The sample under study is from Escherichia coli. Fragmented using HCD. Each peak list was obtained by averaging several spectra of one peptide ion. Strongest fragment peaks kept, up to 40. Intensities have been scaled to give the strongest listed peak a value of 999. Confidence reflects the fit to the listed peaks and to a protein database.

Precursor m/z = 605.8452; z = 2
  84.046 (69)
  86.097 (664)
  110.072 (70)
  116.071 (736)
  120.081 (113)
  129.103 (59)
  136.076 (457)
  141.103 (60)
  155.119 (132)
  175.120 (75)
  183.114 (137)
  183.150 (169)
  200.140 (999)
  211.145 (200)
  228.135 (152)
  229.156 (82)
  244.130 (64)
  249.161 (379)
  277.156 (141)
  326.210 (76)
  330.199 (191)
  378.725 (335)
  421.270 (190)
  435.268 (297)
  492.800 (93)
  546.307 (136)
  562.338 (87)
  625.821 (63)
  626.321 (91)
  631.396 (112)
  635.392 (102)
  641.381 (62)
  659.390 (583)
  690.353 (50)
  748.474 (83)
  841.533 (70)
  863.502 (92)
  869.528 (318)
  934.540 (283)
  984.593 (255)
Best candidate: YLADIYLLAR
Reliability: 0.99
Also possible: none
Modifications: none
Monoisotopic mass: 1209.6758 Da
Bonds covered: 5 of 9
Order not shown by the fragments: Y1-L2, Y6-A9
Fragment assignments:
- 175.120: y1
- 635.392: y5
- 748.474: y6
- 863.502: y7
- 934.540: y8
- 277.156: b2
- 249.161: a2
- 86.097: imm L/I
- 136.076: imm Y